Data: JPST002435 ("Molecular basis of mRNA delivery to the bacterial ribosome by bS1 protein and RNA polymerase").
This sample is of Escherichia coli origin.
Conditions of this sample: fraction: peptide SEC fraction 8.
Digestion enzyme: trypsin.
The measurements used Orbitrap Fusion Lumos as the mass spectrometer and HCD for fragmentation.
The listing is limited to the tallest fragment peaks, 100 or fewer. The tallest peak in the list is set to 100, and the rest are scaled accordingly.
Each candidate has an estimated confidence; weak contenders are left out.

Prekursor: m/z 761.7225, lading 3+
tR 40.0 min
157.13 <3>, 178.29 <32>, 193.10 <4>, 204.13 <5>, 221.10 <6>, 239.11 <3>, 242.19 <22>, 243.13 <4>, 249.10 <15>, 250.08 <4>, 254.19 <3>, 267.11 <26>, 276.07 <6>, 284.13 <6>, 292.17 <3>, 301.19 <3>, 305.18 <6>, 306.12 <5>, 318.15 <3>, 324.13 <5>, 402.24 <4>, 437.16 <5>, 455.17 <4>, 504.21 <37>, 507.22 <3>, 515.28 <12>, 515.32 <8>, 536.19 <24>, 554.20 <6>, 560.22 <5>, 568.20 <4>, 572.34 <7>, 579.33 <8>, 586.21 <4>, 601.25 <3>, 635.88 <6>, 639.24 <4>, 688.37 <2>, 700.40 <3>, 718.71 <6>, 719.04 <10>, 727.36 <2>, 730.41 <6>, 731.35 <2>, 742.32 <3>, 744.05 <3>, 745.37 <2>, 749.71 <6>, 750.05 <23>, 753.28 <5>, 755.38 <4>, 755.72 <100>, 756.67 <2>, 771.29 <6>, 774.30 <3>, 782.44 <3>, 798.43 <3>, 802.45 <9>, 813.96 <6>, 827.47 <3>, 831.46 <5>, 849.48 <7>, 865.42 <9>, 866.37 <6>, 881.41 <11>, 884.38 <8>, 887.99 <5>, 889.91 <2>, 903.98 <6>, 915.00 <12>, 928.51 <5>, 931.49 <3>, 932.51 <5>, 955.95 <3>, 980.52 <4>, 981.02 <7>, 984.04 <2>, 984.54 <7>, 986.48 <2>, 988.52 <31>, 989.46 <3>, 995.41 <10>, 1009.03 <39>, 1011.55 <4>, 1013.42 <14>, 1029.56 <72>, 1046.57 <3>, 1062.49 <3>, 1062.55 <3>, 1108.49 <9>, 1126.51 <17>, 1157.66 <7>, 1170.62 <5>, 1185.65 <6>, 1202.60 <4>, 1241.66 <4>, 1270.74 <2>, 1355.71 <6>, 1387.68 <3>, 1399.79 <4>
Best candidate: EHGMMANIEIKPTTGTGPLTGK
Estimated confidence: confident
Modified residues: none
Formula: C97H163N27O32S2
Monoisotopic mass: 2282.1399 Da
Precursor error: +2.5 ppm
Intensity explained: 60%
Bonds covered: 18 of 21
From protein: Glycerophosphodiester phosphodiesterase, cytoplasmic (ugpQ, P10908)
Organism: Escherichia coli
Measured neutral mass: 2282.146 Da
Assigned peaks: {"755.72": "precursor-H2O^3+", "1029.56": "y11", "1009.03": "y20^2+", "267.11": "b2", "242.19": "int. IK", "1126.51": "b10", "249.10": "b2-H2O", "1013.42": "b9", "915.00": "y18^2+", "515.28": "y11^2+", "719.04": "y21^3+ 13C", "995.41": "b9-H2O", "1108.49": "b10-H2O", "515.32": "y5", "579.33": "y12^2+", "884.38": "b8", "1157.66": "y12", "981.02": "y19^2+ 13C", "572.34": "y6", "849.48": "y17^2+", "718.71": "y21^3+", "635.88": "y13^2+", "730.41": "y8", "771.29": "b7", "813.96": "y16^2+", "305.18": "y3", "866.37": "b8-H2O", "324.13": "b3", "831.46": "y9", "306.12": "b3-H2O", "204.13": "y2", "437.16": "b4-H2O", "932.51": "y10", "753.28": "b7-H2O", "586.21": "b5", "455.17": "b4", "980.52": "y19^2+", "1399.79": "y14", "243.13": "int. IE", "639.24": "b6-H2O", "568.20": "b5-H2O", "1011.55": "y11-H2O", "507.22": "b9^2+", "700.40": "y14^2+", "239.11": "a2", "1270.74": "y13"}